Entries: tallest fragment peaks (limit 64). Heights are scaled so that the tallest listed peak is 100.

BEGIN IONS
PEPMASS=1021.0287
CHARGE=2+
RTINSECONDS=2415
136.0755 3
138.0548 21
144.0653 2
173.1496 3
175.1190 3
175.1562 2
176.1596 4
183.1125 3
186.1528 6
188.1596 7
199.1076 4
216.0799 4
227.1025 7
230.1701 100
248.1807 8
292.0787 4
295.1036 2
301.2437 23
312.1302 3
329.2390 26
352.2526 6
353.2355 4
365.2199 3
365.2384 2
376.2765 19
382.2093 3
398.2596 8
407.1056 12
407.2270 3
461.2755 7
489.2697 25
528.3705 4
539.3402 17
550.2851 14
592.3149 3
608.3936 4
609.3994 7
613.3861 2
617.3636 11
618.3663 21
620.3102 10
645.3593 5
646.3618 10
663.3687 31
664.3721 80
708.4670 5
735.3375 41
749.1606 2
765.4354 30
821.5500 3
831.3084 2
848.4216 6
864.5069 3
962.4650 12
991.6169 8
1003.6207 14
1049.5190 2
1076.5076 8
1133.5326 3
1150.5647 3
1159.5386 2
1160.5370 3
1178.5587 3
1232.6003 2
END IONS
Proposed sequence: [+229.1629]-VC[+57.0215]MDLNNTVPEYK[+229.1629]
Match confidence: very strong
Modifications: a TMT 6/10/11-plex tag on the N-terminus, carbamidomethylation on C2 and a TMT 6/10/11-plex tag on K13 | Elemental formula: C83[13C]8H147N19[15N]2O27S2 | Backbone bonds with an ion: 11 of 12 | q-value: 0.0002 | Protein: Guanine deaminase (Gda, Q9WTT6) | Protein positions: 169-181 | Protein's organism: Rattus norvegicus | Order not shown by the fragments: P10-E11
Peak annotations:
  136.0755 Imm-Y
  230.1701 whole tag
  301.2437 a1
  329.2390 b1
  376.2765 y1
  407.1056 int C[+57.0215]MD
  461.2755 a2
  489.2697 b2
  539.3402 y2
  592.3149 a3
  620.3102 b3
  735.3375 b4
  765.4354 y4
  848.4216 b5
  864.5069 y5
  962.4650 b6
  1076.5076 b7
  1159.5386 b8-H2O
  1160.5370 b8-NH3

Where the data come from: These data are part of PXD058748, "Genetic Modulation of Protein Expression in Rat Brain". This one is from Rattus norvegicus. Experimental condition: material: whole brain. For digestion, trypsin was used. Instrument: Orbitrap Fusion (fragmentation by HCD).